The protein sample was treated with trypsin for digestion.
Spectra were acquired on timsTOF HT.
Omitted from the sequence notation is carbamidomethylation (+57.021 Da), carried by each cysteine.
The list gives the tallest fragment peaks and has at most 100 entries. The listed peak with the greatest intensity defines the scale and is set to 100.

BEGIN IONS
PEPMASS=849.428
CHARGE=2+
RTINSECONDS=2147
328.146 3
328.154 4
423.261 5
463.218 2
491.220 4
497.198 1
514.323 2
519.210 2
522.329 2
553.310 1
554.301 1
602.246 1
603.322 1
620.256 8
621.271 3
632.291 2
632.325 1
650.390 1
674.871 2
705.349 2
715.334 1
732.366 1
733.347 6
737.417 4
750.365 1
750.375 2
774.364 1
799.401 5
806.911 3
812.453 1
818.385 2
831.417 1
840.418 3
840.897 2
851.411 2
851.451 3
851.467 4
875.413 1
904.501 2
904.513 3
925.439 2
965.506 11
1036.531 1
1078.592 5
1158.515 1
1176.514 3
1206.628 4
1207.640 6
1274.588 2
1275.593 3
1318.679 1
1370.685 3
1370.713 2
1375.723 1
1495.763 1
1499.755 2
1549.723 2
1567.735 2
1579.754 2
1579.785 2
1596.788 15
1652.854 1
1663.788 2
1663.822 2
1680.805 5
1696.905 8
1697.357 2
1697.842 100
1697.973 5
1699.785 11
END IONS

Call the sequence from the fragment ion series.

The precursor m/z of 849.428 at charge 2+ translates to a neutral mass of 1696.841 Da.

In the y series, reading runs from the C-terminus and begins at water plus a proton (19.018):
y? 423.261: +404.243 = a gap, left open
y? 522.329: +99.068 = V
y? 650.390: +128.061 = Q
y? 737.417: +87.027 = S
y? 851.467: +114.050 = N
y? 965.506: +114.039 = N
y? 1078.592: +113.086 = L/I
y? 1207.640: +129.048 = E
y? 1370.685: +163.045 = Y
y? 1596.788: +226.103 = tentatively E + P, order unknown
Remainder from the last y ion to MH+: 101.06 = T

We read the b series from the N-terminus, starting from a proton (1.007):
b? 328.154: +327.147 = a gap, left open
b? 491.220: +163.066 = Y
b? 620.256: +129.036 = E
b? 733.347: +113.091 = L/I
b? 1176.514: +443.167 = a gap, left open
b? 1275.593: +99.079 = V
Difference between MH+ less water and the last b ion: 404.25 = a gap, left open

Reading, N- to C-terminus: T[gap 226.103]YELNNSQV[gap 404.243] (unresolved stretches are given as masses). Each L may be isoleucine.

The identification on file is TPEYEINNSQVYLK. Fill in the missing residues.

Gap 226.103 -> PE (226.095)
Gap 404.243 -> YLK (404.242)
Whole peptide: calculated 1696.831 Da, measured 1696.841.

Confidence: very high, 99%
Explained peaks: [(1697.842, "p"), (1596.788, "y13"), (965.506, "y8"), (620.256, "b5"), (733.347, "b6"), (1207.640, "y10"), (1078.592, "y9"), (423.261, "y3"), (851.467, "y7"), (491.220, "b4"), (737.417, "y6"), (328.154, "b3"), (1176.514, "b10"), (1370.685, "y11"), (840.418, "p-H2O(2+)"), (1275.593, "b11"), (522.329, "y4"), (840.897, "p-NH3(2+)"), (519.210, "int PEYE"), (1499.755, "y12"), (463.218, "a4"), (750.375, "y12(2+)"), (632.291, "int PEYEI"), (705.349, "a6"), (1579.754, "y13-NH3"), (602.246, "b5-H2O"), (650.390, "y5"), (715.334, "b6-H2O"), (1158.515, "b10-H2O")]